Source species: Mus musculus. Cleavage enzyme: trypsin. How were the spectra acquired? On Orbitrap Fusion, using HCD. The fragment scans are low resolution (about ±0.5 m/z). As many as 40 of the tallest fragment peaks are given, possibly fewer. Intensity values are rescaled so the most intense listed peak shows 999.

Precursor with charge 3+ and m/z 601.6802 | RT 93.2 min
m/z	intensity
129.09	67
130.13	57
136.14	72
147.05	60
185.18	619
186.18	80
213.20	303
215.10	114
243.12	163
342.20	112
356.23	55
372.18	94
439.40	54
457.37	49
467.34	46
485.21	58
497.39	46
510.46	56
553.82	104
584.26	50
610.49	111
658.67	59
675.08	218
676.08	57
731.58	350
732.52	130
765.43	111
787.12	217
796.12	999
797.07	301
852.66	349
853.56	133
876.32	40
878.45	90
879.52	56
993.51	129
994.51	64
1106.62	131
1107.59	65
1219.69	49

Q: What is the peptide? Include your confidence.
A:
- VLELEILDLYGRLEK | almost certain, 99%

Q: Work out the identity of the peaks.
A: y1 = 147.05; y6 = 765.43; y7 = 878.45; y8 = 993.51; y8^2 = 497.39; y9 = 1106.62; y9^2 = 553.82; y10 = 1219.69; y10^2 = 610.49; y11^2 = 675.08; y12^2 = 731.58; y13^2 = 796.12; y14^2 = 852.66; b2 = 213.20; b3 = 342.20; y1-H2O = 129.09; y3-NH3 = 372.18; y13-H2O^2 = 787.12; a2 = 185.18; immonium Y = 136.14; y7 isotope = 879.52; y8 isotope = 994.51; y9 isotope = 1107.59

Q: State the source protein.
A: Hamartin (Tsc1, Q9EP53), residues 954 to 968.

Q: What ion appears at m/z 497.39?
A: The peak at m/z 497.39 comes from y8^2, that is, the last 8 residues (DLYGRLEK), charge 2+.

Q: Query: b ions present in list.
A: b2 and b3.

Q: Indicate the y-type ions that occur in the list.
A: y1, y6, y7, y8, y9, y10, y11, y12, y13 and y14.